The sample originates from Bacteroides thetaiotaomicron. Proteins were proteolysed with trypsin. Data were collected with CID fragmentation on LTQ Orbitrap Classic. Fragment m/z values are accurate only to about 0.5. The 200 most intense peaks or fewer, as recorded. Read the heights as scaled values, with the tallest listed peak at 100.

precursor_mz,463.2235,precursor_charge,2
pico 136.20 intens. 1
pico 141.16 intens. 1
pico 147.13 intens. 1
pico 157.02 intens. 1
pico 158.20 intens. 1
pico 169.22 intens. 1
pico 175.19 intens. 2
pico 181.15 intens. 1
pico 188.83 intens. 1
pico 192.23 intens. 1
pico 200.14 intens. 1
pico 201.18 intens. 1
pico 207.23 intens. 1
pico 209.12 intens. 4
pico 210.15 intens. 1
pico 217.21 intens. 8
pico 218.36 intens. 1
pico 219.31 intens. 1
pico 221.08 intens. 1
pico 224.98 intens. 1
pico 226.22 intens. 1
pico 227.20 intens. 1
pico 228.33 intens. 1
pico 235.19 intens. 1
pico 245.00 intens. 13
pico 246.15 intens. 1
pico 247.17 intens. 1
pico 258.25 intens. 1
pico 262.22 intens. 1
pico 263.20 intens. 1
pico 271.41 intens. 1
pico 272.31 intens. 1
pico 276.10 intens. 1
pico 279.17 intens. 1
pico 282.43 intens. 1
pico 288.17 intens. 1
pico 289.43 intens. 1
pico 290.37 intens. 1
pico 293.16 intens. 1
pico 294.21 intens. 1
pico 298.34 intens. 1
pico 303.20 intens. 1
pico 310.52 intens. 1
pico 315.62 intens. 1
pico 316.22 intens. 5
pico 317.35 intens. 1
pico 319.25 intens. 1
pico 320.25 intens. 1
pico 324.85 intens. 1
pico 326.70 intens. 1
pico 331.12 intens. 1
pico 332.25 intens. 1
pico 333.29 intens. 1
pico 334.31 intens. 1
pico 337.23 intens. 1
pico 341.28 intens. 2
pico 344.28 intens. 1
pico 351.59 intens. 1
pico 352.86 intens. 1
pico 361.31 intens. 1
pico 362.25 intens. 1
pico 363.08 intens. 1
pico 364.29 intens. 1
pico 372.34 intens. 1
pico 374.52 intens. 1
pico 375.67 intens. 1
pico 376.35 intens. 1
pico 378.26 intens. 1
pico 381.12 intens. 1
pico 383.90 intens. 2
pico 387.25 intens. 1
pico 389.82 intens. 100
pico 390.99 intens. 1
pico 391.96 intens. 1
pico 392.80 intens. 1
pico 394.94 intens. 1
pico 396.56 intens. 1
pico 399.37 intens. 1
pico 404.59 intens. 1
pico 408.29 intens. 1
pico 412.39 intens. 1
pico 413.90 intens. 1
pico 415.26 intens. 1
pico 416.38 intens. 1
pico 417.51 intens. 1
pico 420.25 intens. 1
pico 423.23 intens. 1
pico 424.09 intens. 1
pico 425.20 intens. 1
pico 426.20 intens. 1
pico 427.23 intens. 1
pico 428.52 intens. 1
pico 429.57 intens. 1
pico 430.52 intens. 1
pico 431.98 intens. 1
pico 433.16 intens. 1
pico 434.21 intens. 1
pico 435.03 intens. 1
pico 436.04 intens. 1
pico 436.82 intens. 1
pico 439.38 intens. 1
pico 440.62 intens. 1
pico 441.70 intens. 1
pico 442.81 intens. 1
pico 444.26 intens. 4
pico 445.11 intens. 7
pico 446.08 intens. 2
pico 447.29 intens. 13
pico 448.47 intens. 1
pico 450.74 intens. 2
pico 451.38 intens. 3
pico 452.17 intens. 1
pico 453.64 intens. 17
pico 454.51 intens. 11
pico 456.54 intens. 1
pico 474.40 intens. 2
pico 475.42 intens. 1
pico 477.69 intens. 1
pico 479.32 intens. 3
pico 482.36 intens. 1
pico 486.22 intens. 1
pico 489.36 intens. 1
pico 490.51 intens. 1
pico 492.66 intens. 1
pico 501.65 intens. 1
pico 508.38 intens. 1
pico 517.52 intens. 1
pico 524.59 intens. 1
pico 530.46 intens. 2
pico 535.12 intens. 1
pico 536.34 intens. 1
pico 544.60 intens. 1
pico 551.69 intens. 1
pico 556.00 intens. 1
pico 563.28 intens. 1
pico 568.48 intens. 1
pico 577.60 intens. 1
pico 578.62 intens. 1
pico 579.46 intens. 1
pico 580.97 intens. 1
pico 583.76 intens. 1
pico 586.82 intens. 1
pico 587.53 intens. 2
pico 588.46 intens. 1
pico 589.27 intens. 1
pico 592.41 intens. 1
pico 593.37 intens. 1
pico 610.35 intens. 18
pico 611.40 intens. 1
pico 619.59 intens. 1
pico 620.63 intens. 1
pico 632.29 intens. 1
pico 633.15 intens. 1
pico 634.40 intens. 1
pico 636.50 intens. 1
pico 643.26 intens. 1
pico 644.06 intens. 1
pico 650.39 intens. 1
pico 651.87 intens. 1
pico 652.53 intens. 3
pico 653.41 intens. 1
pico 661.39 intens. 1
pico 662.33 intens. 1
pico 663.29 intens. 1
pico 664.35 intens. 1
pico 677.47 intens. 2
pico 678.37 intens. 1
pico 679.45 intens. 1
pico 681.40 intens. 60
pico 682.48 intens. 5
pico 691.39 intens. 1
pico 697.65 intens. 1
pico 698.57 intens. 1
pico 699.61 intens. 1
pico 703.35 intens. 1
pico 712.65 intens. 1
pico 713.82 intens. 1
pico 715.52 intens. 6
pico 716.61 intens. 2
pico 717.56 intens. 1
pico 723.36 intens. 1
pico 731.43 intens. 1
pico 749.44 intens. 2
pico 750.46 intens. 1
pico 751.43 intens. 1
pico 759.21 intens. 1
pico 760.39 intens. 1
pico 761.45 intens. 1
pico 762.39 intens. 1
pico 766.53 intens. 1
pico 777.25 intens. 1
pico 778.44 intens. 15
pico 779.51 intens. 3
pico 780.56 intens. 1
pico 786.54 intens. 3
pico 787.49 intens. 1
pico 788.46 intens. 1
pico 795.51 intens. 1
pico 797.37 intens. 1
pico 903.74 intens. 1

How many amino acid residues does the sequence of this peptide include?
Number of residues: 8.

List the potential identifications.
FPAYGNEK (99%)

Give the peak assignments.
389.82: y7++
681.40: y6
610.35: y5
778.44: y7
447.29: y4
245.00: b2
217.21: a2
316.22: b3
682.48: y6 isotope
479.32: b4
451.38: a4
341.28: y6++
611.40: y5 isotope
448.47: y4 isotope

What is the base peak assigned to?
The peak at m/z 389.82 is the ion y7++, which here means the last 7 residues (PAYGNEK), charge 2+.

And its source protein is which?
Uncharacterized protein (DW011_09190, A0A415M246), residues 37 to 44 (not unique: other genes encoding it, 2).